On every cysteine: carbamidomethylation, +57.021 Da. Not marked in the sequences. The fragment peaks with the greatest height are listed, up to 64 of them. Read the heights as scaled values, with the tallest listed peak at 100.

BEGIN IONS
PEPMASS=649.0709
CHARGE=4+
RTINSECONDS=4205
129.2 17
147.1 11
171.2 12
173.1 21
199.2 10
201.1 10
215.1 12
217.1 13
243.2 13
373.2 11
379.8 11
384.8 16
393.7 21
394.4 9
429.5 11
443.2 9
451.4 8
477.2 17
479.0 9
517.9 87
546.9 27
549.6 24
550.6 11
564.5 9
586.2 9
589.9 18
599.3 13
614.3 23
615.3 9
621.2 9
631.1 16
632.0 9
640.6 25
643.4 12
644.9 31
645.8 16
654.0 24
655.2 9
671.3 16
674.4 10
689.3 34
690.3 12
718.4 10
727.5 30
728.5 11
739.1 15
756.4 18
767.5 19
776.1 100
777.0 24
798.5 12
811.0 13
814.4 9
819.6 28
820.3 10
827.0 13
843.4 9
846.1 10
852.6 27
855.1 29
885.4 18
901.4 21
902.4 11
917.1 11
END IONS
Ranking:
  SLSKGESPVASPFQNYSSIHSQSR 99%
Elemental formula: C111H173N33O39
Share of listed intensity explained: 46%
Cleavages seen: 11 of 23
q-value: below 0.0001
Neutral mass: 2592.254 Da
Order taken from the database: S1-L2, S3-S7, P12-Q14, N15-Y16, S18-I19, S21-R24
Ions assigned: b(2) at 201.1 | y(3)-NH3 at 373.2 | b(8)++ at 393.7 | b(9)++ at 443.2 | y(8)++ at 451.4 | y(4) at 477.2 | y(13)+++ at 517.9 | y(10)++ at 589.9 | y(5) at 614.3 | y(5) 13C at 615.3 | b(7)-H2O at 671.3 | b(7) at 689.3 | b(7) 13C at 690.3 | y(12)++ or y(6) at 727.5 | y(13)++ at 776.1 | y(7) at 814.4 | y(14)++ at 819.6 | y(15)++ at 855.1 | b(9) at 885.4 | y(8) at 901.4 | y(8) 13C at 902.4

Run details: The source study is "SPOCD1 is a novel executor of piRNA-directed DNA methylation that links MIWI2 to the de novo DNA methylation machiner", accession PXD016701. Sampled organism(s): Mus musculus. Sample conditions: material: foetal testis; time: embryonic day 16.5; genotype: Spocd1 HA-tagged (Spocd1HA/+); treatment: benzonase; extract: anti-HA immunoprecipitation. Enzyme: trypsin. These are HCD spectra acquired on Orbitrap Fusion Lumos. Low-resolution MS/MS; allow 0.5 m/z on fragment masses.